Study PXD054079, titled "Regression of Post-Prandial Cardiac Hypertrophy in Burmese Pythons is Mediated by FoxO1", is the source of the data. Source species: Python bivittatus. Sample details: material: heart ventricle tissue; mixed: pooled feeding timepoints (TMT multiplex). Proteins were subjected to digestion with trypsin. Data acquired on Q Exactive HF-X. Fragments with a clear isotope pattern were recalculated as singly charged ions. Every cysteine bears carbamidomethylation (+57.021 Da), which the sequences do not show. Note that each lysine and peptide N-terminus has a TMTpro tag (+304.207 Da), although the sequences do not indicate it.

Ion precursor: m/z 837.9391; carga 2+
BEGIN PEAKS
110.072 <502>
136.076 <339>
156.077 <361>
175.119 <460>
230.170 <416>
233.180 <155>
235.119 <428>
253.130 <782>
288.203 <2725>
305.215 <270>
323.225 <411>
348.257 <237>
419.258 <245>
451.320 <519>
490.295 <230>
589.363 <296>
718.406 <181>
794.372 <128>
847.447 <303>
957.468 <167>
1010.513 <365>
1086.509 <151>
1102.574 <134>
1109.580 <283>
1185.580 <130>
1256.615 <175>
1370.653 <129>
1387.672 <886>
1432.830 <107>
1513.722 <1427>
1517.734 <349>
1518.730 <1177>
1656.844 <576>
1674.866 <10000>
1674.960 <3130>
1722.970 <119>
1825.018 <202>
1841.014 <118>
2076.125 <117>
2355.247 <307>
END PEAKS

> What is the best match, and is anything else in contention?
NAVEEYVYDLR (prob. 0.99)

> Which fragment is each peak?
precursor 1674.866, y2 288.203, b9 1387.672, y1 175.119, b6 1010.513, immonium Y 136.076, b5 847.447, b3 589.363, b7 1109.580, cleaved tag 305.215, b1 419.258, b2 490.295, b4 718.406, y10 1256.615, y7 957.468, y8 1086.509, y9 1185.580, b9-17 1370.653

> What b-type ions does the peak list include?
b1, b2, b3, b4, b5, b6, b7 and b9.